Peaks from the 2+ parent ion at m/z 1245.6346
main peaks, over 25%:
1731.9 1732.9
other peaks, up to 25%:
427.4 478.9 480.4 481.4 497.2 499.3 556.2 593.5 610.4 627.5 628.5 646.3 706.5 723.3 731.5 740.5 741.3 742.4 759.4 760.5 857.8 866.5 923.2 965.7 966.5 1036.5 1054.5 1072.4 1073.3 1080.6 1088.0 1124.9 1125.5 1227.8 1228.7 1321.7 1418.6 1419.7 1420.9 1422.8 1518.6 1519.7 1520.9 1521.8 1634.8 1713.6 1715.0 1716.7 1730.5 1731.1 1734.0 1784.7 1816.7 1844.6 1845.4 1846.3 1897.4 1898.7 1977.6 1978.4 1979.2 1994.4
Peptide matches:
* LEAGGSMLPDTPENLMQIIGIYK 0.99
Mods: none
Molecular formula: C110H180N26O35S2
Theoretical neutral mass: 2489.2546 Da
Bond coverage: 10 of 22
Measured neutral mass: 2489.255 Da
Order taken from the database: L1-E2, A3-M7, P12-L15, M16-Q17, G20-K23
Identified fragments: y4 = 480.4 | y5 = 593.5 | y6 = 706.5 | y8 = 965.7 | y12 = 1418.6 | y13 = 1519.7 | y14 = 1634.8 | y15 = 1731.9 | y15++ = 866.5 | y16++ = 923.2 | y21++ = 1124.9 | b7 = 646.3 | b8 = 759.4 | b11 = 1072.4 | b6-H2O = 497.2 | b8-H2O = 741.3 | b11-H2O = 1054.5 | y4 iso1 = 481.4 | b8-H2O iso1 = 742.4 | y8 iso1 = 966.5 | b11 iso1 = 1073.3 | y12 iso1 = 1419.7 | y15 iso1 = 1732.9

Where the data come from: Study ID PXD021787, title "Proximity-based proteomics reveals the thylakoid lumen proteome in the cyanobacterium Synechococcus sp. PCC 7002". The study's record names Synechococcus sp. and Picosynechococcus sp. PCC 7002. Digest: trypsin. Spectra were acquired on Q Exactive HF-X. Fragment masses are of low resolution, good to about 0.5 m/z.